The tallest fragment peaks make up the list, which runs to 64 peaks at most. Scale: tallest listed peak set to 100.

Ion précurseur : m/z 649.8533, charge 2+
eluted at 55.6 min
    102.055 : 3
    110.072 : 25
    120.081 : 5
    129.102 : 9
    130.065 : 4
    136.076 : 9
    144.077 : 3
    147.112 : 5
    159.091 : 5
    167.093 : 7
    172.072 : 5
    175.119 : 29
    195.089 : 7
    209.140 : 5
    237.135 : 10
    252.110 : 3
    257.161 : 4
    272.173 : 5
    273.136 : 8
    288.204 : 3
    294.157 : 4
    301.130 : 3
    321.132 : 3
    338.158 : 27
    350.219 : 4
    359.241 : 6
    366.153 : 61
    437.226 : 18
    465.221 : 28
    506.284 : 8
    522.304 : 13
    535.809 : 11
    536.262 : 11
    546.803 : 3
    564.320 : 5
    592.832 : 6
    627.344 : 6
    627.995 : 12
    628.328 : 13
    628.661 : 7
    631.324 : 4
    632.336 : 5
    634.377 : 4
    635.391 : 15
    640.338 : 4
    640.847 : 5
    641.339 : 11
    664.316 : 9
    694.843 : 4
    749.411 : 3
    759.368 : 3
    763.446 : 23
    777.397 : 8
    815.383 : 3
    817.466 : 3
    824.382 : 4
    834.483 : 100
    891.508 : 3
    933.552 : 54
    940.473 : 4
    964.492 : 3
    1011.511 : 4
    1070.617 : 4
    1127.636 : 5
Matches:
1. (cam)-GGGHVAQIYAIR (fairly confident)
Modifications: carbamidomethylation on the N-terminus | Formula: C57H91N19O16 | Calculated monoisotopic mass: 1297.6891 Da | Precursor mass error: +2.3 ppm | Share of listed intensity explained: 79% | Residues the ladder does not order: none
Fragment annotation: 175.119 y1, 288.204 y2, 359.241 y3, 522.304 y4, 635.391 y5, 763.446 y6, 834.483 y7, 933.552 y8, 1070.617 y9, 535.809 y9^2, 1127.636 y10, 564.320 y10^2, 592.832 y11^2, 172.072 b2, 366.153 b4, 465.221 b5, 536.262 b6, 664.316 b7, 777.397 b8, 940.473 b9, 1011.511 b10, 817.466 y7-NH3, 144.077 a2, 338.158 a4, 437.226 a5, 749.411 a8, 640.847 precursor-H2O^2, 641.339 precursor-NH3^2, 167.093 int(GH-CO), 195.089 int(GH), 209.140 int(HV-CO), 237.135 int(HV), 252.110 int(GGH), 294.157 int(GHV), 110.072 Imm-H, 136.076 Imm-Y

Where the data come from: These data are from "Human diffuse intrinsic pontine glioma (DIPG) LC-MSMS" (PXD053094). Taxonomy: Homo sapiens. Recorded for this sample: material: anti-Flag immunoprecipitate from whole-cell lysate; extract: Flag affinity pull-down, SDS-PAGE gel bands. The digestion used trypsin. How were the spectra acquired? On Q Exactive HF, using HCD.